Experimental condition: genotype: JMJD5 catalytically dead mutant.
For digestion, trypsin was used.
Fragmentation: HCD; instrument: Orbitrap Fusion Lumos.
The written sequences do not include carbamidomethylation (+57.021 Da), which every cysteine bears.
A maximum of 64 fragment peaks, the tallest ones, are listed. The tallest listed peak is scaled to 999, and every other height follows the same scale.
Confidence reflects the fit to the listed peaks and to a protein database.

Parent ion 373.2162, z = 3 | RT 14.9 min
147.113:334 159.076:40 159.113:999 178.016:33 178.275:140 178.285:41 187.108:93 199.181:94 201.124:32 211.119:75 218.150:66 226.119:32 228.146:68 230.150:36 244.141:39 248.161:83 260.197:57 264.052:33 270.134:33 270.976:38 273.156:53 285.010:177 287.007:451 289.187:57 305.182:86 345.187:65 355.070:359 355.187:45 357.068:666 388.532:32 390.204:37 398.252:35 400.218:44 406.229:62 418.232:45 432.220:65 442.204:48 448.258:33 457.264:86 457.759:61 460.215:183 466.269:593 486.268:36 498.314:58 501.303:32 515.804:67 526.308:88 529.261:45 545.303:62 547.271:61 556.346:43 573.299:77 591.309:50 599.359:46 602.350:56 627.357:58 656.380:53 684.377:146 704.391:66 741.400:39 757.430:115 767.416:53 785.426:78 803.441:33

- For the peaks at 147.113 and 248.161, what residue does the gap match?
  A difference of 101.048 is observed; it matches threonine (T), residue mass 101.048.

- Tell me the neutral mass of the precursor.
  Computed: 1116.627 Da. Method: (m/z − 1.00728) × 3.

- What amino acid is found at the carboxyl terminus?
  Lysine (K)

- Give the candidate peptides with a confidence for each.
  SVARIGQTGTK
Confidence in the match: almost certain

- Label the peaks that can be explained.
  a2 at 159.113 | y9++ at 466.269 | y1 at 147.113 | b2 at 187.108 | y9-H2O++ at 457.264 | y3 at 305.182 | y2 at 248.161 | y6-H2O at 573.299 | y10++ at 515.804 | y7 at 704.391 | y4 at 406.229 | y9-NH3++ at 457.759 | y6 at 591.309 | int. IGQT at 400.218 | a3 at 230.150 | b10++ at 486.268 | int. ARIG at 398.252

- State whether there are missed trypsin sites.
  The number of missed sites is 1: after R4.